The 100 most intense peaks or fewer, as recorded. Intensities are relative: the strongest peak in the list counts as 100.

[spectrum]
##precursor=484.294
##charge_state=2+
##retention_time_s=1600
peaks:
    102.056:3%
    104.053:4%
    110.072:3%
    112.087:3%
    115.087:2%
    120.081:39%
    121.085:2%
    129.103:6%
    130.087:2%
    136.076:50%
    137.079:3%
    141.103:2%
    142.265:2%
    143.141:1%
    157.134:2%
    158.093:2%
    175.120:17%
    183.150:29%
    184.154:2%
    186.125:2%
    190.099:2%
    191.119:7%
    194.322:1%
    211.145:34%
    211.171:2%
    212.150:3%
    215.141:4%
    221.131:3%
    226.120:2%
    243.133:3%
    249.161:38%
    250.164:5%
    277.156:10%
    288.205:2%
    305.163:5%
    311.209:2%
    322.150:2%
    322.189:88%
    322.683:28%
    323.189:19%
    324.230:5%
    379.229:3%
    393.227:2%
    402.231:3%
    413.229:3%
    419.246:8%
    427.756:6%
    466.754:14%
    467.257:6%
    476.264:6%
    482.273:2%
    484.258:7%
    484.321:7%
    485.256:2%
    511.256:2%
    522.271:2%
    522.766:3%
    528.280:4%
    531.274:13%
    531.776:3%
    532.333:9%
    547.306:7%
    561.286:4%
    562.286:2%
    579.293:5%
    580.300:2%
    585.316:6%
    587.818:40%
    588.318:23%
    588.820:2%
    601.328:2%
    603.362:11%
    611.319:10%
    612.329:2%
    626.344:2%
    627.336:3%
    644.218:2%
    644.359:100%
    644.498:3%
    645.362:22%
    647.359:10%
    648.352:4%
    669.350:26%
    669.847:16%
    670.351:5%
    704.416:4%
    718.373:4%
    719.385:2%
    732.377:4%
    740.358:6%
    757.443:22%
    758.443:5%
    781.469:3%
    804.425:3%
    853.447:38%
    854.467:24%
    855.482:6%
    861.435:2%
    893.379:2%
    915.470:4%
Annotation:
- y1, 175.120
- y3, 419.246
- y4, 476.264
- y5, 547.306
- y6, 644.359
- y6(2+), 322.683
- y7, 757.443
- y7(2+), 379.229
- y8(2+), 427.756
- b2, 211.145
- b3, 324.230
- y1-17, 158.093
- y6-17, 627.336
- a2, 183.150
- internal-PAG, 226.120
- imm. M, 104.053
- imm. R-17, 112.087
- a2 isotope, 184.154
- b2 isotope, 212.150
- y6 isotope, 645.362
- y7 isotope, 758.443
Candidate peptides:
1) LPLPAGIMR (firm)
Calculated mass: 966.5685 Da | Intensity explained: 31% | Source protein: Competence protein A (DEACI_1541, A0A8S0W3E8) | Location: 36-44 | Taxon: Acididesulfobacillus acetoxydans | Observed mass: 966.573 Da | Residues the ladder does not order: I7-M8

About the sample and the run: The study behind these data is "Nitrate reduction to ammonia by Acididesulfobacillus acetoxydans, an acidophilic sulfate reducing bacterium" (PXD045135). Origin (species): Acididesulfobacillus acetoxydans. Digest: trypsin. MS2 spectra: HCD, acquired on Orbitrap Exploris 480.